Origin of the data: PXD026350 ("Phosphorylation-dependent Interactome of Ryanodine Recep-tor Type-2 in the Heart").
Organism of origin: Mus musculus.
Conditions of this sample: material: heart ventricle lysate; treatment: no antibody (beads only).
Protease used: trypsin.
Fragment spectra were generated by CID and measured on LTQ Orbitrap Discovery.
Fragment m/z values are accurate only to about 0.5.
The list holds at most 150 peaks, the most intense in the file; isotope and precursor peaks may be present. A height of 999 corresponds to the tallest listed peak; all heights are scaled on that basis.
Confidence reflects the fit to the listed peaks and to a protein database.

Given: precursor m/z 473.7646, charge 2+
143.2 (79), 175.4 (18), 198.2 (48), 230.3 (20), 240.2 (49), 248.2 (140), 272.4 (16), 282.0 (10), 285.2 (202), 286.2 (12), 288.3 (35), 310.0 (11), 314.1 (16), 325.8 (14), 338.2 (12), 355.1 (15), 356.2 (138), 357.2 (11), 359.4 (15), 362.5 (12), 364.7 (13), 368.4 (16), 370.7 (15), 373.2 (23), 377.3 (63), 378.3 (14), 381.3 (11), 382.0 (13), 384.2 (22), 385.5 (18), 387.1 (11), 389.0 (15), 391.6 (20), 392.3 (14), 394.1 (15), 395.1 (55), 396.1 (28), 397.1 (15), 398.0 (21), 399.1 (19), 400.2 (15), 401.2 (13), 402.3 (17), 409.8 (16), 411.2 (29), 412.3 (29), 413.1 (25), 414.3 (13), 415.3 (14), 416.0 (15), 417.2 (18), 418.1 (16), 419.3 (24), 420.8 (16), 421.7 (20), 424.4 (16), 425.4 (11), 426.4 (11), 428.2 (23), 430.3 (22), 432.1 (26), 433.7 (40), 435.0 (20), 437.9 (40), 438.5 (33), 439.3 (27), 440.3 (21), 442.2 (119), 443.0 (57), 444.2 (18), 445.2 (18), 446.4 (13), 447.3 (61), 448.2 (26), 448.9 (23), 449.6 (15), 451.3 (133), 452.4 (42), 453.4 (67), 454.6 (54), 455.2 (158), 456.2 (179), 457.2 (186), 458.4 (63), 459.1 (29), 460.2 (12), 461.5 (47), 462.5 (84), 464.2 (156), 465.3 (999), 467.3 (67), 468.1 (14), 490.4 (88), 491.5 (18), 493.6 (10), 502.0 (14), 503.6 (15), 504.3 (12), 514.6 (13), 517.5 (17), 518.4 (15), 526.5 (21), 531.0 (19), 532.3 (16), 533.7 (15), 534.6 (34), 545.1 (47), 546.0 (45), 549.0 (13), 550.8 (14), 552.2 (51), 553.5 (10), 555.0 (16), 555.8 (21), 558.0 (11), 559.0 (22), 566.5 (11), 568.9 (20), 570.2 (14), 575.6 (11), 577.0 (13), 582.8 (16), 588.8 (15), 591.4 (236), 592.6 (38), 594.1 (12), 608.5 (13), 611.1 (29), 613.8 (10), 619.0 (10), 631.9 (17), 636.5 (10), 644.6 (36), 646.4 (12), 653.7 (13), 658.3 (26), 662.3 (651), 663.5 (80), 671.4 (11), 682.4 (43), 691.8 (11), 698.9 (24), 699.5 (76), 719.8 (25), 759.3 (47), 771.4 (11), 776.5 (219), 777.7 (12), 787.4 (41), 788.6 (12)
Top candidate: [Carbamidomethyl]-INATLETK - 90%
Molecular formula: C40H71N11O15
Calculated monoisotopic mass: 945.5131 Da
Explained intensity: 34%
Backbone bonds with an ion: 6 of 7
Precursor neutral mass: 945.515 Da
What each peak is:
143.2	a1
248.2	y2
285.2	b2
356.2	b3
357.2	b3 isotope
377.3	y3
378.3	y3 isotope
457.2	b4
458.4	b4 isotope
490.4	y4
491.5	y4 isotope
591.4	y5
592.6	y5 isotope
662.3	y6
663.5	y6 isotope
682.4	b6-NH3
699.5	b6
776.5	y7